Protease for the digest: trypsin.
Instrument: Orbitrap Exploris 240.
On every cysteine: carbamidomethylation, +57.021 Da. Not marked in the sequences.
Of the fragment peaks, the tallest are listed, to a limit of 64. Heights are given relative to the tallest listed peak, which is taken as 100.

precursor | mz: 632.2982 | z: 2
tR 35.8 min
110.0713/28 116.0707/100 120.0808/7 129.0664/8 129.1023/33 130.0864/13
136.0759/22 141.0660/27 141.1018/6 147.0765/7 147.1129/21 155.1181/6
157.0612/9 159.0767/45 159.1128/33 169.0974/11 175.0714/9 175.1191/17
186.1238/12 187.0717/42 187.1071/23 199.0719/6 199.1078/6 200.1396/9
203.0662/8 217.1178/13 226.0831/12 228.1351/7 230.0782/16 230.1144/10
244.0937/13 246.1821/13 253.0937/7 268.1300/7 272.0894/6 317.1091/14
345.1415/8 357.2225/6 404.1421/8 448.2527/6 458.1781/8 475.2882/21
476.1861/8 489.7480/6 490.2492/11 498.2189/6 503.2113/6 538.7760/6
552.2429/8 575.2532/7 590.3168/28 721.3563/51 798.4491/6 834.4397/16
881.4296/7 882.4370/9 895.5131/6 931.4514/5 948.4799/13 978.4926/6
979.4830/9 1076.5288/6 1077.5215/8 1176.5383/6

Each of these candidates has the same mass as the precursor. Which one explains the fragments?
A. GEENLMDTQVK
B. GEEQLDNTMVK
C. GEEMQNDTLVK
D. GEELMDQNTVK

A. Matched b and y ions: 9 for A, 5 for B, 5 for C and 5 for D.

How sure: 99%
Peaks accounted for:
ion	m/z
y6	721.3563
a2	159.0767
b2	187.0717
y1-H2O	129.1023
y5	590.3168
y1	147.1129
y4	475.2882
y7	834.4397
y8	948.4799
y1-NH3	130.0864
y2	246.1821
y9	1077.5215
internal DTQ	345.1415
y8-NH3	931.4514